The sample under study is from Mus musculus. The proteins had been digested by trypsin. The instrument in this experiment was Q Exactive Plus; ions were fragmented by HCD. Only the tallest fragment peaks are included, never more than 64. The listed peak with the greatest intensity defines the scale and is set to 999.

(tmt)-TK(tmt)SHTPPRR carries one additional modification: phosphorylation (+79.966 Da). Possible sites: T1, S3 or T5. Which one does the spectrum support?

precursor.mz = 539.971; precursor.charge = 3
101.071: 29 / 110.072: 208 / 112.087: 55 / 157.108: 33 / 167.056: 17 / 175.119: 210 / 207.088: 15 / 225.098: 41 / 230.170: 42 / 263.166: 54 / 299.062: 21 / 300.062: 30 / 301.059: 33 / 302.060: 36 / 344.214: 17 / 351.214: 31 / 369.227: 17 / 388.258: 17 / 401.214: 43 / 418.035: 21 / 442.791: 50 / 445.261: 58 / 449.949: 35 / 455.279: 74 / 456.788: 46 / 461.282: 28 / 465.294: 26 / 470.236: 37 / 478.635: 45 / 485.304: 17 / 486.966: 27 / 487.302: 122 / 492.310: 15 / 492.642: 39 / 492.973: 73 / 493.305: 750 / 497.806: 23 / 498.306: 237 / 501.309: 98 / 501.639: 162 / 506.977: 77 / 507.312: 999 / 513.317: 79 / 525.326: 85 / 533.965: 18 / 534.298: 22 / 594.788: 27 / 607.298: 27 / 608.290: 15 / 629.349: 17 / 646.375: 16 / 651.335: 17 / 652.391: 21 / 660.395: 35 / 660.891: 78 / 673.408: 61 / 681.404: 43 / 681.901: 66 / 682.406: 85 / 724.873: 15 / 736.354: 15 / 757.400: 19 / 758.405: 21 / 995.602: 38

ion(s): b3 2+ at 388.258 and b4 2+ at 456.788 | fits: T5 | does not fit: S3. b3 2+ at 388.258 and b4 2+ at 456.788 will fit T5 but will not fit T1. With the modification at T5, the peptide reads (tmt)-TK(tmt)SHT(ph)PPRR.

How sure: 95%
Matched peaks: y1 +R (175.119), y4 +PPR (525.326), y4 2+ (263.166), b3 2+ +(tmt)-TK(tmt)S (388.258), b4 2+ +H (456.788), y1-H2O (157.108), b5-H3PO4 (995.602), b5-H3PO4 2+ (498.306), b8-H3PO4 2+ (673.408), parent-H3PO4 3+ (507.312), parent-H2O 3+ (533.965), parent-NH3 3+ (534.298), internal SH-H2O (207.088), internal SH (225.098), internal PPR (351.214), imm. H (110.072), imm. R-NH3 (112.087), intact tag (230.170)